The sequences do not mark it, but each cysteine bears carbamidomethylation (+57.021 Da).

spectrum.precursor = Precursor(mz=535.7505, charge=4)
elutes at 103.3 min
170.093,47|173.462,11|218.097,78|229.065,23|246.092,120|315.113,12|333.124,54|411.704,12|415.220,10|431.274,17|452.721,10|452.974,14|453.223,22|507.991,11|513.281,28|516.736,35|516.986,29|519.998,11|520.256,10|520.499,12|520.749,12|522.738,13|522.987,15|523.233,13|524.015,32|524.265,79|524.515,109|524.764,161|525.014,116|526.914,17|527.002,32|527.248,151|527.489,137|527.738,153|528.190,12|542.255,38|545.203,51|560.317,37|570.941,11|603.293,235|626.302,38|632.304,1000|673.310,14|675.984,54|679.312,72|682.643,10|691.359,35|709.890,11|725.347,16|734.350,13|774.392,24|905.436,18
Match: NMSPDLRQDFNMMEQRK
P(correct): 99%
Formula: C87H142N28O29S3
Calculated mass: 2138.9660 Da
Error: +3.2 ppm
Matched intensity: 56%
Backbone bonds with an ion: 10 of 16
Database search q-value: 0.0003
Taxon: Mus musculus
Precursor neutral mass: 2138.973 Da
Ion assignments: 431.274 y3 +QRK | 560.317 y4 +E | 691.359 y5 +M | 411.704 y6²⁺ +M | 542.255 y8²⁺ +FN | 570.941 y13³⁺ | 603.293 y14³⁺ +P | 452.721 y14⁴⁺ | 632.304 y15³⁺ +S | 675.984 y16³⁺ +M | 246.092 b2 +NM | 333.124 b3 +S | 545.203 b5 +PD | 229.065 b2-NH3 | 315.113 b3-H2O | 218.097 a2 | 513.281 int(DLRQ) | 452.974 y14⁴⁺ 13C | 453.223 y14⁴⁺ 13C2

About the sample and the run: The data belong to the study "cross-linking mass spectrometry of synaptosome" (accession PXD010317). The sample analysed here came from Mus musculus. Sample details: run type: fraction series; strain: C57BL/6; material: cerebellum; extract: synaptosome fraction; treatment: DSSO cross-linking; fraction: SCX fraction 19. The proteins underwent trypsin digestion. The instrument was LTQ Orbitrap Elite, and the fragmentation method was CID.